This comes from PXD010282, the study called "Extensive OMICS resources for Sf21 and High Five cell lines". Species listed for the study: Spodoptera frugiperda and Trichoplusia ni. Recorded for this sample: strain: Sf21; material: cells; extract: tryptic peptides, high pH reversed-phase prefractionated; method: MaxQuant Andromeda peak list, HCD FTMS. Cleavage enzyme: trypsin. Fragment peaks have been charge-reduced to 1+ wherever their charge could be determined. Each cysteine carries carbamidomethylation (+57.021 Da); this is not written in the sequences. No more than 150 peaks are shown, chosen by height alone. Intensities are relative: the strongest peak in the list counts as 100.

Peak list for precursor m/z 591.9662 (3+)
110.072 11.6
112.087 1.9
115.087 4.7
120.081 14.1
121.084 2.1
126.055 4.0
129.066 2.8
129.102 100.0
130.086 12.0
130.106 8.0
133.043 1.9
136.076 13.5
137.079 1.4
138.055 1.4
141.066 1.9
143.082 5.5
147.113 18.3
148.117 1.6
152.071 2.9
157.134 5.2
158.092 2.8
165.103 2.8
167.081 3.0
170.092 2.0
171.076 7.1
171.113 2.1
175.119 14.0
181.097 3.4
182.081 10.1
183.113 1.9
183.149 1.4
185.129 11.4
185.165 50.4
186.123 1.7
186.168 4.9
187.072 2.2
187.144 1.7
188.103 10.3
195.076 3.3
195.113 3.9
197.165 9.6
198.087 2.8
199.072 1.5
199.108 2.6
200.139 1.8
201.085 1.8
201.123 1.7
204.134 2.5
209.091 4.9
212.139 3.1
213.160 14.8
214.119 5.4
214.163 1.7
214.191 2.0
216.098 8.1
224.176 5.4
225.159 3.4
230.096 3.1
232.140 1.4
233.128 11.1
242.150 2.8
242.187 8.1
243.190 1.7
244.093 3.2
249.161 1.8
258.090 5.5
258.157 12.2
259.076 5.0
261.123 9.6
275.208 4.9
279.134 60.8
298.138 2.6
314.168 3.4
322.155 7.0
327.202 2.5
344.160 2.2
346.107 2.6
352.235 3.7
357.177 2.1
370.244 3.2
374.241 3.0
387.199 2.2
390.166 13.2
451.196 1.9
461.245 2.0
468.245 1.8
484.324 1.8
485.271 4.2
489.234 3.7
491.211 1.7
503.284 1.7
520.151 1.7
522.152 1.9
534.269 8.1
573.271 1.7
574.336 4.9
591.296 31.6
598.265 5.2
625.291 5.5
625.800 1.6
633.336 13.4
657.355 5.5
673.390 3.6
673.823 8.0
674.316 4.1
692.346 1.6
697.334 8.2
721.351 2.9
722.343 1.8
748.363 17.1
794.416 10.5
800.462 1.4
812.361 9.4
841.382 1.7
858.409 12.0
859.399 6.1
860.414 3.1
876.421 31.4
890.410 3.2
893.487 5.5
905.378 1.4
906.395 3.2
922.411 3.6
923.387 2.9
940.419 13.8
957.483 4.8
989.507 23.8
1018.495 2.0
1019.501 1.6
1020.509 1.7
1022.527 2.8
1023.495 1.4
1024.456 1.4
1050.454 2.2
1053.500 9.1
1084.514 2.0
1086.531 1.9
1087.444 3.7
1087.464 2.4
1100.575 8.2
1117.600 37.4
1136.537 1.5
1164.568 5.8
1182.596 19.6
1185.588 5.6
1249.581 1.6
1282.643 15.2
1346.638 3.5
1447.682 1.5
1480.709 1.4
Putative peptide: IVNTPYEVHM(ox)AENIK (confidence 99%)
Mass error: +0.0 ppm
Fragment annotation:
- 147.11: y1
- 374.24: y3
- 503.28: y4
- 721.35: y6
- 858.41: y7
- 957.48: y8
- 1086.53: y9
- 1249.58: y10
- 625.29: y10^2+
- 1346.64: y11
- 673.82: y11^2+
- 1447.68: y12
- 213.16: b2
- 327.20: b3
- 129.10: y1-18
- 130.09: y1-17
- 242.19: y2-18
- 485.27: y4-18
- 657.36: y6-64
- 794.42: y7-64
- 841.38: y7-17
- 893.49: y8-64
- 1022.53: y9-64
- 1185.59: y10-64
- 1282.64: y11-64
- 185.17: a2
- 110.07: immonium H
- 136.08: immonium Y
- 130.11: y1-18 iso1
- 137.08: immonium Y iso1
- 148.12: y1 iso1
- 186.17: a2 iso1
- 214.16: b2 iso1
- 243.19: y2-18 iso1